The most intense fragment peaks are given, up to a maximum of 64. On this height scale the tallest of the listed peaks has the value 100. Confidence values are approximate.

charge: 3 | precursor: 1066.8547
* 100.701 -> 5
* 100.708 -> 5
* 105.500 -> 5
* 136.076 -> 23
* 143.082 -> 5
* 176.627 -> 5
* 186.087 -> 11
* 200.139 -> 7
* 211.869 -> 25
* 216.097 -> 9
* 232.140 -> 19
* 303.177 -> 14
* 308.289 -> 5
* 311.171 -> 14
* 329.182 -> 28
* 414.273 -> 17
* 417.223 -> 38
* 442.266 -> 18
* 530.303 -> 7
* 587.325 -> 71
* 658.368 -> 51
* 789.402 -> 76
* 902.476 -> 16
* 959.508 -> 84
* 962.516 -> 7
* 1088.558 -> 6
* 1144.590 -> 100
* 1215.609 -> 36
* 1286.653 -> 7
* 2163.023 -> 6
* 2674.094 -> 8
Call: ITNLYTAGQINGTSGYEEAAGQGIMAGINAGR
Chance of being right: 0.90
Other contenders: none in contention
Modifications: none | Elemental formula: C135H216N40O48S | Calculated monoisotopic mass: 3197.5411 Da | Error: +0.4 ppm | Cleavages seen: 13 of 31 | Species: Bacillus subtilis | Order not fixed by the main ion series: I1-N3, Y5-E18, G21-Q22, G31-R32
Fragment ions:
y(12): 1144.590
y(10): 959.508
y(8): 789.402
y(6): 587.325
y(7): 658.368
y(4): 417.223
b(3): 329.182
imm. Y: 136.076
y(2): 232.140
b(4): 442.266
a(4): 414.273
y(9): 902.476
b(3)-18: 311.171
y(3): 303.177
internal-GQ: 186.087
internal-TN: 216.097
y(5): 530.303
y(14): 1286.653
internal-AA: 143.082

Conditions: In terms of species, the sample is from Bacillus subtilis subsp. subtilis str. 168. Sample details: strain: 168. Proteins were digested with trypsin. Data acquired on Q Exactive.